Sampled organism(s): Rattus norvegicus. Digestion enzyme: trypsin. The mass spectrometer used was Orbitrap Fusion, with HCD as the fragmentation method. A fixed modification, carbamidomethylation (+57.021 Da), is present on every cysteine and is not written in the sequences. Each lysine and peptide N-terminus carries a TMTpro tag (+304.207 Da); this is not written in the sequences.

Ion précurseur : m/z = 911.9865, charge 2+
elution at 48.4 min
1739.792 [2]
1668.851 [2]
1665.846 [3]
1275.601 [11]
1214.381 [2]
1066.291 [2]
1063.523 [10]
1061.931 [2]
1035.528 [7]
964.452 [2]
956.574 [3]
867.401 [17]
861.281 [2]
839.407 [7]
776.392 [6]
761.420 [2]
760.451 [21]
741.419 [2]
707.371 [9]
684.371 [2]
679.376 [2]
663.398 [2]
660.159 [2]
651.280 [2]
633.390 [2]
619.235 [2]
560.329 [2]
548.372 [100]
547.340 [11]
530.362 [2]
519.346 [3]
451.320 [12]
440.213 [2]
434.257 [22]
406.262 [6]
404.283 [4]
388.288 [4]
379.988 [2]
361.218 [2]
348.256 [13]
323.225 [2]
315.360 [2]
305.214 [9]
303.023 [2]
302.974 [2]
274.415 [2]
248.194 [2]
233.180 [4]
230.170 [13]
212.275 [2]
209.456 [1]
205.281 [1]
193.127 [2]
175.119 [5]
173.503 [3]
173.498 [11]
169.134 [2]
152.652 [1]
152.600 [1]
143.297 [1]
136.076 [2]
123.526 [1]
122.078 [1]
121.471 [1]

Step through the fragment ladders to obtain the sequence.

Taking the precursor at m/z 911.9865 with its charge of 2+, we get a neutral mass of 1821.958 Da.

y-ion series, C-terminus onward, starting at 19.018 (water plus a proton):
y1 451.320: +432.302 = K(+304.21)
y2 548.372: +97.052 = P
y3 663.398: +115.026 = D
y4 760.451: +97.053 = P
y6 956.574: +196.123 = tentatively P + V, order unknown
Step from the final y ion to the whole peptide (MH+): 866.39 = residues left unassigned

The b ladder begins at 1.007 (a proton) and is read from the N-terminus:
b1 434.257: +433.250 = E with the terminal +304.21
b2 547.340: +113.083 = L/I
b3 707.371: +160.031 = C(+57.02)
b4 867.401: +160.030 = C(+57.02)
b5 964.452: +97.051 = P
b6 1063.523: +99.071 = V
b8 1275.601: +212.078 = tentatively D + P, order unknown
From the last b ion up to MH+ less water: 529.35 = tentatively K(+304.21) + P, order unknown

The peptide EICCPVPDPK is the match, with a theoretical mass of 1821.961 Da. The steps do not tell L from I, so the letters chosen there are not shown by the ladders.

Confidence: secure
Ion assignments:
305.214  tag ion
406.262  a1
434.257  b1
451.320  y1
519.346  a2
530.362  y2-H2O
547.340  b2
548.372  y2
663.398  y3
679.376  a3
707.371  b3
760.451  y4
839.407  a4
867.401  b4
956.574  y6
964.452  b5
1035.528  a6
1063.523  b6
1275.601  b8